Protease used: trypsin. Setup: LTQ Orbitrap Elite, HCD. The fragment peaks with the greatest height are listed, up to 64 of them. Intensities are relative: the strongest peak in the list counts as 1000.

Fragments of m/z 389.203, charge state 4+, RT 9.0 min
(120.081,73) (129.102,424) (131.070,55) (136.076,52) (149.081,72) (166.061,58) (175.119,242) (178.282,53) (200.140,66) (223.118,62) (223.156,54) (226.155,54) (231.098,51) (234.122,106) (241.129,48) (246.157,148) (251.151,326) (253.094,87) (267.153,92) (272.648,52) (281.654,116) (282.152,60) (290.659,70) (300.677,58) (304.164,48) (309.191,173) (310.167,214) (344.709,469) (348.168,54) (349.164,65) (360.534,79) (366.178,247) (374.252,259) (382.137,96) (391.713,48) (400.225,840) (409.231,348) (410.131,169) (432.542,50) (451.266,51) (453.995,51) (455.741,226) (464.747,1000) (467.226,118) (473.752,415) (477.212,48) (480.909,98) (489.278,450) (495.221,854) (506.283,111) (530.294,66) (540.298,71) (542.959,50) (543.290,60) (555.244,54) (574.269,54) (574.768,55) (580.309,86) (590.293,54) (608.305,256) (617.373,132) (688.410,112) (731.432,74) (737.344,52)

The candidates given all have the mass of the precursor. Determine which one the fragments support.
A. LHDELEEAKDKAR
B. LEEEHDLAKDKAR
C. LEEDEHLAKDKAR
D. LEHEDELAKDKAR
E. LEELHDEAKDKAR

Candidate A, LHDELEEAKDKAR. Count the b and y ions that match: 17 for A, 9 for B, 9 for C, 9 for D and 11 for E.

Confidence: secure
Explained peaks:
  175.119 y(1)
  200.140 internal AK
  223.156 a(2)
  246.157 y(2)
  251.151 b(2)
  253.094 internal HD
  300.677 y(5)-NH3 2+
  309.191 y(5) 2+
  344.709 y(6) 2+
  348.168 b(3)-H2O
  366.178 b(3)
  374.252 y(3)
  382.137 internal HDE
  400.225 y(7)-H2O 2+
  409.231 y(7) 2+
  464.747 y(8)-H2O 2+
  467.226 a(4)
  473.752 y(8) 2+
  477.212 b(4)-H2O
  480.909 y(12) 3+
  489.278 y(4)
  495.221 b(4)
  530.294 y(9) 2+
  580.309 a(5)
  590.293 b(5)-H2O
  608.305 b(5)
  617.373 y(5)
  688.410 y(6)
  737.344 b(6)